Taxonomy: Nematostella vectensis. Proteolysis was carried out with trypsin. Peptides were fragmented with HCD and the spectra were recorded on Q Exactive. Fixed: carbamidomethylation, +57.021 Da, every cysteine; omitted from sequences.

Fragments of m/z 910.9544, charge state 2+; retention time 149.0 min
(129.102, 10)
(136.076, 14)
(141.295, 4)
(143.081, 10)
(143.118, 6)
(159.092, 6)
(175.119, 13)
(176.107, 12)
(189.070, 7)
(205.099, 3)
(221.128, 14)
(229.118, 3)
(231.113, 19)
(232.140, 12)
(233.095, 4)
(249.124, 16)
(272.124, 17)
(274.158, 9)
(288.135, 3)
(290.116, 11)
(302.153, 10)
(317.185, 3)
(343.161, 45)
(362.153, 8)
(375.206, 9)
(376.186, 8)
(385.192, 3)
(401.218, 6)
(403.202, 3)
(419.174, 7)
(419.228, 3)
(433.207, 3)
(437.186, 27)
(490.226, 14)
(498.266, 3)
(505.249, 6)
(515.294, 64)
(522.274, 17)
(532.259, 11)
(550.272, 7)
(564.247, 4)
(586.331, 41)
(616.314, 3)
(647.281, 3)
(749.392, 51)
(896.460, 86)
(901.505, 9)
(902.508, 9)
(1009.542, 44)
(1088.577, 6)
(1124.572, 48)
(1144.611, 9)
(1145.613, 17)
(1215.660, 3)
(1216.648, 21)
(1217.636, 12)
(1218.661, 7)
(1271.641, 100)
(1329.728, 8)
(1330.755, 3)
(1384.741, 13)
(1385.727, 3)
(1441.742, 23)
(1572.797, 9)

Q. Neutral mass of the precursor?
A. Subtract 1.00728 from the m/z and multiply the result by 2: 1819.894 Da.

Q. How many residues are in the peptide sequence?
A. A total of 16 residues.

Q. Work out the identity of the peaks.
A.
1271.641 → y11
896.460 → y8
515.294 → y5
749.392 → y7
1124.572 → y10
1009.542 → y9
586.331 → y6
437.186 → b4
1441.742 → y13
231.113 → b2-H2O
522.274 → a5
249.124 → b2
221.128 → a2
136.076 → imm(Y)
175.119 → y1
1384.741 → y12
232.140 → y2
532.259 → b5-H2O
290.116 → TMG internal
302.153 → MGI internal
1572.797 → y14
376.186 → IFD internal
362.153 → b3-H2O
550.272 → b5
419.174 → b4-H2O
189.070 → MG internal
401.218 → y4-NH3
233.095 → TM internal
403.202 → TMGI internal
498.266 → y5-NH3
229.118 → DI internal
433.207 → GIFD internal
205.099 → TM-CO internal

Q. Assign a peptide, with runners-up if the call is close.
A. FTMGIFDIFYAPSVGR, probability 99%